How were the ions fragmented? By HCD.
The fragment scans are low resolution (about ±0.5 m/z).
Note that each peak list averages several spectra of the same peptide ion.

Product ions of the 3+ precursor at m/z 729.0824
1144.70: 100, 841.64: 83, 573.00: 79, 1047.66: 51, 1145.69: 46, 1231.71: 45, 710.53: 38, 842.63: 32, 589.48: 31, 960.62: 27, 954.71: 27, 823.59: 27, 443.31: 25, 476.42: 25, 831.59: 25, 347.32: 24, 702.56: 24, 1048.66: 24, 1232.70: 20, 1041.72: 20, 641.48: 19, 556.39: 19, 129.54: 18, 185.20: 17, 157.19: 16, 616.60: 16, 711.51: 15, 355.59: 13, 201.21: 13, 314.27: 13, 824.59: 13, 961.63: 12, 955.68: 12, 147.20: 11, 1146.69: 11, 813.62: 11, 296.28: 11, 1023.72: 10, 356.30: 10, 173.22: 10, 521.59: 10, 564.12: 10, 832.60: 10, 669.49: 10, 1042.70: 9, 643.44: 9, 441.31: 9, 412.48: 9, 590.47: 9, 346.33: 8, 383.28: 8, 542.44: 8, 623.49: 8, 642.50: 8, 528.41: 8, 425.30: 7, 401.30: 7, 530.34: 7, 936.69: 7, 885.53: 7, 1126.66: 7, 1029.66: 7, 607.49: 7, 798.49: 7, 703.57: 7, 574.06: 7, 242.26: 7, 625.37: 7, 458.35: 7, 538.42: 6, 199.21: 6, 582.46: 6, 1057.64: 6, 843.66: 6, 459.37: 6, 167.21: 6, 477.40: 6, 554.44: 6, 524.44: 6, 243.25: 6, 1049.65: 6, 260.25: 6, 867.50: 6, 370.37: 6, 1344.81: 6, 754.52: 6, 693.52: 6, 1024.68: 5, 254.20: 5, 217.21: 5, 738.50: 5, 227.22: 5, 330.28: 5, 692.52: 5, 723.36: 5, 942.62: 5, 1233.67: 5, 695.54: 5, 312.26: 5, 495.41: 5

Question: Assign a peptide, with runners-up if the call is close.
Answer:
- KLQATVSLLSPSEEIIESLK - confident, 99%

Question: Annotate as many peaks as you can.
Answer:
147.20 y1
260.25 y2
330.28 y3-NH3
347.32 y3
370.37 b3
441.31 b4
458.35 y4-H2O
476.42 y4
477.40 y4 isotope
521.59 b10++
542.44 b5
564.12 y10-H2O++
573.00 y10++
589.48 y5
590.47 y5 isotope
616.60 y11++
623.49 b6-H2O
641.48 b6
642.50 b6 isotope
702.56 y6
703.57 y6 isotope
710.53 b7-H2O
823.59 b8-H2O
831.59 y7
832.60 y7 isotope
841.64 b8
842.63 b8 isotope
936.69 b9-H2O
942.62 y8-H2O
954.71 b9
955.68 b9 isotope
960.62 y8
961.63 y8 isotope
1023.72 b10-H2O
1041.72 b10
1042.70 b10 isotope
1047.66 y9
1048.66 y9 isotope
1126.66 y10-H2O
1144.70 y10
1145.69 y10 isotope
1231.71 y11
1232.70 y11 isotope
1344.81 y12

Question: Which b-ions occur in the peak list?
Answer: b3, b4, b5, b6, b8, b9 and b10.

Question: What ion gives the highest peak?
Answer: It is y10 at m/z 1144.70: the last 10 residues (PSEEIIESLK), charge 1+.

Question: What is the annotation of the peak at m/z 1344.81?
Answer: That's y12 at m/z 1344.81, in other words the last 12 residues (LSPSEEIIESLK), charge 1+.